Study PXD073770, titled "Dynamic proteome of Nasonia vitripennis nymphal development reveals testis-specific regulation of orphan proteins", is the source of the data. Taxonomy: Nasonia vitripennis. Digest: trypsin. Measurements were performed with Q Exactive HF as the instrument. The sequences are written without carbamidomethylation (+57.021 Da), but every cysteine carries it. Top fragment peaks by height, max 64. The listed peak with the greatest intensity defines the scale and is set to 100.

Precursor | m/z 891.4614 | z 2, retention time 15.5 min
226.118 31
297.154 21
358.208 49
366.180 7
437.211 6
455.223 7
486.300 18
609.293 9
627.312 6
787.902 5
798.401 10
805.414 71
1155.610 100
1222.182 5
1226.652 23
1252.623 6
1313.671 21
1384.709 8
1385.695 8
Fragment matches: 358.208 (y4), 486.300 (y5 +K), 1155.610 (y12), 1226.652 (y13 +A), 1313.671 (y14 +S), 1384.709 (y15 +A), 805.414 (y17++ +PQ), 627.312 (b7), 609.293 (b7-H2O), 226.118 (int(PQ)), 297.154 (int(APQ)), 455.223 (int(PQASA))
Putative peptide: TAPQASAPGSNSQVKPGGK (high)
Formula: C74H124N24O27